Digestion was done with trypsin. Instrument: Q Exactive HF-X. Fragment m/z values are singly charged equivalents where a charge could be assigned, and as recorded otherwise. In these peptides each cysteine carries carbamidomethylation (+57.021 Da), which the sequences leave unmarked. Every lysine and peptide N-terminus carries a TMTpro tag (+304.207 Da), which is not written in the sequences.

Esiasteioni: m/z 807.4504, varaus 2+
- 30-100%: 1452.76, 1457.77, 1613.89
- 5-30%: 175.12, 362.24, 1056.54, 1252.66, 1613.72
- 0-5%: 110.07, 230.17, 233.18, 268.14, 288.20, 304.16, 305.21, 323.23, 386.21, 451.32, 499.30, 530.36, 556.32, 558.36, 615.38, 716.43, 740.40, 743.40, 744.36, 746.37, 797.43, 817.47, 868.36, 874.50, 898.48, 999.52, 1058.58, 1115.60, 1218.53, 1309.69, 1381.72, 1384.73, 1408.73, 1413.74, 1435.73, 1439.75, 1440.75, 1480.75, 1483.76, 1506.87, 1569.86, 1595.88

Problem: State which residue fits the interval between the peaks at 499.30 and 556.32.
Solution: The separation is 57.02, consistent with glycine (G) at residue mass 57.02.

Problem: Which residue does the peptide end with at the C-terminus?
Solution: That is arginine (R).

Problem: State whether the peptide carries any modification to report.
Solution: No reportable modification.

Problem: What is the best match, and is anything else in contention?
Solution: GPVGTTGPSGPAGVR
Certainty: confident
Other contenders: none

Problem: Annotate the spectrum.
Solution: 175.12 y1 +R | 499.30 y5 | 556.32 y6 +G | 740.40 y8 +PS | 797.43 y9 +G | 898.48 y10 +T | 999.52 y11 +T | 1056.54 y12 +G | 1252.66 y14 +PV | 362.24 b1 +G | 558.36 b3 +PV | 615.38 b4 +G | 716.43 b5 +T | 817.47 b6 +T | 874.50 b7 +G | 1058.58 b9 +PS | 1115.60 b10 +G | 530.36 a3 | 1613.89 precursor | 305.21 whole tag

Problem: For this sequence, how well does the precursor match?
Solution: The theoretical m/z is 807.4502, which gives an error of +0.3 ppm.

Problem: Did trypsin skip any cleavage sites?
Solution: No.